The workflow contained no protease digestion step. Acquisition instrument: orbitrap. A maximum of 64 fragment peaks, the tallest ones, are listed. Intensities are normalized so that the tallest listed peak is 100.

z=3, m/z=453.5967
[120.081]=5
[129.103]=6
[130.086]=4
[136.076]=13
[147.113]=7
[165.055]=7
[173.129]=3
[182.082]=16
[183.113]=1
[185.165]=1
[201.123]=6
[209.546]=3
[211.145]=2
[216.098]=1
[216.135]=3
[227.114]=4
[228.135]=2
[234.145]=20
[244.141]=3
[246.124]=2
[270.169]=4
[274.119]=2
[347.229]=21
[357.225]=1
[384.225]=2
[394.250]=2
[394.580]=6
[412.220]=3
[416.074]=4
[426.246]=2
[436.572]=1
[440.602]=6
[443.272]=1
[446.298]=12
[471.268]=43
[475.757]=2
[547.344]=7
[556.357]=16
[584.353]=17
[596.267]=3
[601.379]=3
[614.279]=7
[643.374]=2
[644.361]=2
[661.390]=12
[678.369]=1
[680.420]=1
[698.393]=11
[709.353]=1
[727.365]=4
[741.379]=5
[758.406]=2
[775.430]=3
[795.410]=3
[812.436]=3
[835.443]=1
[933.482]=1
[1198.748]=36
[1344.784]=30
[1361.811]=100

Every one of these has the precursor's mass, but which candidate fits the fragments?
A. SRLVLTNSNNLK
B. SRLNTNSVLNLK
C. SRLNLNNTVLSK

Candidate C.

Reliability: very high, 99%
Fragment annotation:
* 471.268 = b4
* 347.229 = y3
* 234.145 = y2
* 584.353 = b5
* 556.357 = a5
* 661.390 = y6
* 446.298 = y4
* 698.393 = b6
* 147.113 = y1
* 547.344 = y5
* 129.103 = y1-H2O
* 130.086 = y1-NH3
* 227.114 = b2-NH3
* 244.141 = b2
* 812.436 = b7
* 216.135 = y2-H2O
* 795.410 = b7-NH3
* 775.430 = y7
* 643.374 = y6-H2O
* 644.361 = y6-NH3
* 758.406 = y7-NH3
* 357.225 = b3
* 443.272 = a4